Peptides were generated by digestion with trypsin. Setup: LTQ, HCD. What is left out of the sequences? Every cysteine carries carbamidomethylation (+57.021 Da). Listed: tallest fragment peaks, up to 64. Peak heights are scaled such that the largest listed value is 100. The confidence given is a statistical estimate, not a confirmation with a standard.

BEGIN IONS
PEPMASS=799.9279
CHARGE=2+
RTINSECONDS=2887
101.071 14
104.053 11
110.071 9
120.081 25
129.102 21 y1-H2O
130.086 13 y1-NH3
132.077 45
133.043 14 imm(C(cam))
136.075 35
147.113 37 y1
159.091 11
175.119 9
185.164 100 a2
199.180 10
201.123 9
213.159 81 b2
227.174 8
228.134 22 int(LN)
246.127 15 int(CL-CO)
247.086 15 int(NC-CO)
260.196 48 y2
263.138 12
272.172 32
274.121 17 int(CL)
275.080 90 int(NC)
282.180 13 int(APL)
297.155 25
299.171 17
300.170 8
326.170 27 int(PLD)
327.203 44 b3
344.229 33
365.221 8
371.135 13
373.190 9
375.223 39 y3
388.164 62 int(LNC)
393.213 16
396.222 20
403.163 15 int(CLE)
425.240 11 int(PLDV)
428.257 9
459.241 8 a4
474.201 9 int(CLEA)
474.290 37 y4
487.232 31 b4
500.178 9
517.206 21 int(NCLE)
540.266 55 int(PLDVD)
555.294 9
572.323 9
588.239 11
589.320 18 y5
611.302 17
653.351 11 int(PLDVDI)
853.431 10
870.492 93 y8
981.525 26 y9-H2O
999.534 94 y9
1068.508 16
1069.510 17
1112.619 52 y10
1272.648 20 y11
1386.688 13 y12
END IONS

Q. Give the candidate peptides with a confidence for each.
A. VLNCLEAPLDVDIK 0.99

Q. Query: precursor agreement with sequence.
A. m/z calculated: 799.9265. Resulting error: +1.7 ppm.

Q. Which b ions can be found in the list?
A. b2, b3 and b4.

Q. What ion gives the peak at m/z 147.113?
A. mz=147.113; ion=y1; description=the last residue (K), charge 1+

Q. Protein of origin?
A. (thale cress) hypothetical protein (AT9943_LOCUS613, A0A7G2DV64), residues 189 to 202 (not unique: other genes encoding it, 6).